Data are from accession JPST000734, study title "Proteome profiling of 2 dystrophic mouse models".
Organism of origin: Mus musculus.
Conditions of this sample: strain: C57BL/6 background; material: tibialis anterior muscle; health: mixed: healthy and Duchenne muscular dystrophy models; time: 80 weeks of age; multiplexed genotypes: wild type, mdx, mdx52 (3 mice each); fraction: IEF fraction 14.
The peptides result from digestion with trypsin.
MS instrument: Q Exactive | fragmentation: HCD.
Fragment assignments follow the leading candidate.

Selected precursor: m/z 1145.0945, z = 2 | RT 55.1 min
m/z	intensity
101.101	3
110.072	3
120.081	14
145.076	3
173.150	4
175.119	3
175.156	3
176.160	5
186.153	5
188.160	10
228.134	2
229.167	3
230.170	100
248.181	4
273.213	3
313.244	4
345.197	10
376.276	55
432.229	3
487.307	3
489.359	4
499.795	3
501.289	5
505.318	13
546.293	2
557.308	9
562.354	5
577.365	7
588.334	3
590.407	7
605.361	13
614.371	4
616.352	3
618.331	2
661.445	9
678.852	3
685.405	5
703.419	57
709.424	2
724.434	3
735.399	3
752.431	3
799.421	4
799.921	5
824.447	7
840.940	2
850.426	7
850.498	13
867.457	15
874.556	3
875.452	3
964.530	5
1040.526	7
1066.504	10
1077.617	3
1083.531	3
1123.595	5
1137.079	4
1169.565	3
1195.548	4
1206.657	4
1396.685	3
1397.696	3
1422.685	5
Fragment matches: 376.276 = y1 +K[TMT6plex] | 505.318 = y2 +E | 703.419 = y4 +PT | 850.498 = y5 +F | 964.530 = y6 +N | 1077.617 = y7 +L | 1206.657 = y8 +E | 605.361 = b2 +[TMT6plex]-FK[Succinyl] | 752.431 = b3 +F | 867.457 = b4 +D | 1083.531 = b6 +TD | 487.307 = y2-H2O | 685.405 = y4-H2O | 588.334 = b2-NH3 | 735.399 = b3-NH3 | 850.426 = b4-NH3 | 1066.504 = b6-NH3 | 1195.548 = b7-NH3 | 1422.685 = b9-NH3 | 577.365 = a2 | 724.434 = a3 | 228.134 = internal LN | 120.081 = imm F | 230.170 = cleaved tag
Rank 1: [TMT6plex]-FK[Succinyl]FDTDELNFPTEK[TMT6plex] [probable]
Mods: a TMT 6/10/11-plex tag on the N-terminus, succinylation on K2 and a TMT 6/10/11-plex tag on K14 | Formula: C100[13C]8H159N19[15N]2O33 | Precursor error: +5.5 ppm | Explained intensity: 67% | Protein: Sodium/potassium-transporting ATPase subunit alpha-2 (Atp1a2, Q6PIE5) | Cleavage: one end was not made by the enzyme | Order not fixed by the main ion series: F1-K2, T5-D6, P11-T12